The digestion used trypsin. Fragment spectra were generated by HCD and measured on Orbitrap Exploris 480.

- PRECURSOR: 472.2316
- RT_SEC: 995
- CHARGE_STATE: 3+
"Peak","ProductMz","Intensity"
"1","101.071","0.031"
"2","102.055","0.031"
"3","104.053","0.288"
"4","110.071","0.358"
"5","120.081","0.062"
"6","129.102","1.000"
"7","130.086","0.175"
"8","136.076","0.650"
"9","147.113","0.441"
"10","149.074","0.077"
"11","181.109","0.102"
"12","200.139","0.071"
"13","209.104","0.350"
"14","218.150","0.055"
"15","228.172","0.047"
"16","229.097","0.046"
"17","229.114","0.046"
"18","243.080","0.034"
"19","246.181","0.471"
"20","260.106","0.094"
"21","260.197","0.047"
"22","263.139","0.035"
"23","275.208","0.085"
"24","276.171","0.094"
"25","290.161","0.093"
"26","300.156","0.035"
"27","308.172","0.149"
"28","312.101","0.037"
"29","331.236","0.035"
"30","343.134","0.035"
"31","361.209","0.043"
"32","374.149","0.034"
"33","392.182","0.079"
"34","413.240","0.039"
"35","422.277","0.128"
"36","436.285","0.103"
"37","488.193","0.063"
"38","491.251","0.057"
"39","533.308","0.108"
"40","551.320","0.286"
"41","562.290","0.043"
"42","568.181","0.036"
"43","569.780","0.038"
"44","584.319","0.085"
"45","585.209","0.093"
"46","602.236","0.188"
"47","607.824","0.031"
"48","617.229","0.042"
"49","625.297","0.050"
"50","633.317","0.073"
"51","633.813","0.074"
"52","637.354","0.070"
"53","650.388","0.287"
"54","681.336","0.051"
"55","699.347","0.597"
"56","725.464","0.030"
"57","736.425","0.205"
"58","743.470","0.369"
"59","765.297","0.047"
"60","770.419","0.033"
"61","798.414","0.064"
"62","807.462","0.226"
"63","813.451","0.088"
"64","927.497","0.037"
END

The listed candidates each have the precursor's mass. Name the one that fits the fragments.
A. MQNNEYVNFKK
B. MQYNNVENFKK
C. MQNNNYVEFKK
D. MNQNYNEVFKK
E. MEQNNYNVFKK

C

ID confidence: confident, 99%
Fragment assignments: {"imm. Q": 101.071, "imm. E": 102.055, "imm. M": 104.053, "imm. F": 120.081, "y1-H2O": 129.102, "y1-NH3": 130.086, "imm. Y": 136.076, "y1": 147.113, "b2-NH3": 243.080, "b2": 260.106, "y2": 275.208, "internal NNN": 343.134, "b3": 374.149, "internal YVE": 392.182, "y3": 422.277, "b4": 488.193, "y4-H2O": 533.308, "y4": 551.320, "y9-NH3++": 569.780, "b5-NH3": 585.209, "b5": 602.236, "y10-H2O++": 633.317, "y10-NH3++": 633.813, "y5": 650.388, "b6": 765.297, "y6": 813.451, "y7": 927.497}
Likely also present: HAVYLDVK/2 at m/z 472.76, with b2 209.104, y2 246.181, b3 308.172, y3 361.209, b5 584.319, y5 637.354, b6 699.347, y6 736.425, b7 798.414, y7 807.462